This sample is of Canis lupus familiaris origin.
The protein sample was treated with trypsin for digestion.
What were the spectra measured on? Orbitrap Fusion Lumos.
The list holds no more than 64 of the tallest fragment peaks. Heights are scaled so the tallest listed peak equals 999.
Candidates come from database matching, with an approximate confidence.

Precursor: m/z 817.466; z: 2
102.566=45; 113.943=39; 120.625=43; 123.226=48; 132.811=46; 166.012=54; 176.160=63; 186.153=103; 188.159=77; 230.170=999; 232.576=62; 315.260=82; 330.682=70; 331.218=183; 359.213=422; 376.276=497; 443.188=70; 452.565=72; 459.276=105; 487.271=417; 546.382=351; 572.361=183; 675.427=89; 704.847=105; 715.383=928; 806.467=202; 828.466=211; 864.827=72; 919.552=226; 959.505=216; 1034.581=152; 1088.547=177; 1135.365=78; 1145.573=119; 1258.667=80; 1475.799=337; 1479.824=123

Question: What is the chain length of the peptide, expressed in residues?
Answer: A total of 10 residues.

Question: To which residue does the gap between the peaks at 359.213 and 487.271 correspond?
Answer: Taking the difference yields 128.058, in agreement with glutamine (Q), residue mass 128.059.

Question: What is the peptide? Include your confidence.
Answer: [TMT6plex]-EQIDIMEGIK[TMT6plex]
Est. probability: 0.99

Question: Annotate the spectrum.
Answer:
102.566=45 unknown; 113.943=39 unknown; 120.625=43 unknown; 123.226=48 unknown; 132.811=46 unknown; 166.012=54 unknown; 176.160=63 unknown; 186.153=103 unknown; 188.159=77 unknown; 230.170=999 whole tag; 232.576=62 unknown; 315.260=82 unknown; 330.682=70 unknown; 331.218=183 a_1; 359.213=422 b_1; 376.276=497 y_1; 443.188=70 unknown; 452.565=72 unknown; 459.276=105 a_2; 487.271=417 b_2; 546.382=351 y_3; 572.361=183 a_3; 675.427=89 y_4; 704.847=105 unknown; 715.383=928 b_4; 806.467=202 y_5; 828.466=211 b_5; 864.827=72 unknown; 919.552=226 y_6; 959.505=216 b_6; 1034.581=152 y_7; 1088.547=177 b_7; 1135.365=78 unknown; 1145.573=119 b_8; 1258.667=80 b_9; 1475.799=337 unknown; 1479.824=123 unknown